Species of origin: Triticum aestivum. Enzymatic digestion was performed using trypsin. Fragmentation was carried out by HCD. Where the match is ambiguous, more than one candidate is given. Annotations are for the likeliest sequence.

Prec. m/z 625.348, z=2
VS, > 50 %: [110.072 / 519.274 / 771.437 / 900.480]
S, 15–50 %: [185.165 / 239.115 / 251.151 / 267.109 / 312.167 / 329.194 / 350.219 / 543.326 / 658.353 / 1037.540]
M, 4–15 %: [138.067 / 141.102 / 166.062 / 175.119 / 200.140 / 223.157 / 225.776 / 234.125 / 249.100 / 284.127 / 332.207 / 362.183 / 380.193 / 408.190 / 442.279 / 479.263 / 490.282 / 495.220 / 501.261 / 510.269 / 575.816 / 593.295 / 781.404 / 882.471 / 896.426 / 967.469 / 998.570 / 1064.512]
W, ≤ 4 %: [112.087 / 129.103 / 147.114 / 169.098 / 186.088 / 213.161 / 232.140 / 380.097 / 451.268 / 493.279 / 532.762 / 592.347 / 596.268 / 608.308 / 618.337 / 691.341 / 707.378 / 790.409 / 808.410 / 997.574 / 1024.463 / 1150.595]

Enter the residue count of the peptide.
The peptide is 11 residues long.

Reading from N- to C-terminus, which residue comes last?
R (arginine).

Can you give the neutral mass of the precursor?
A neutral mass of 1248.681 Da follows from (m/z − 1.00728) × 2.

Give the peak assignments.
175.119 [y1], 543.326 [y5], 658.353 [y6], 771.437 [y7], 900.480 [y8], 1037.540 [y9], 519.274 [y9^2], 575.816 [y10^2], 213.161 [b2], 350.219 [b3], 479.263 [b4], 592.347 [b5], 707.378 [b6], 882.471 [y8-H2O], 510.269 [y9-H2O^2], 332.207 [b3-H2O], 185.165 [a2], 451.268 [a4], 141.102 [internal-PA-CO], 169.098 [internal-PA], 223.157 [internal-LH-CO], 239.115 [internal-HE-CO], 249.100 [internal-HE-H2O], 251.151 [internal-LH], 267.109 [internal-HE], 362.183 [internal-LHE-H2O], 380.193 [internal-LHE], 493.279 [internal-LHEL], 495.220 [internal-HELD], 110.072 [immonium H], 112.087 [immonium R-NH3]

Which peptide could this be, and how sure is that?
VLHELDSLPAR
P(correct): 90%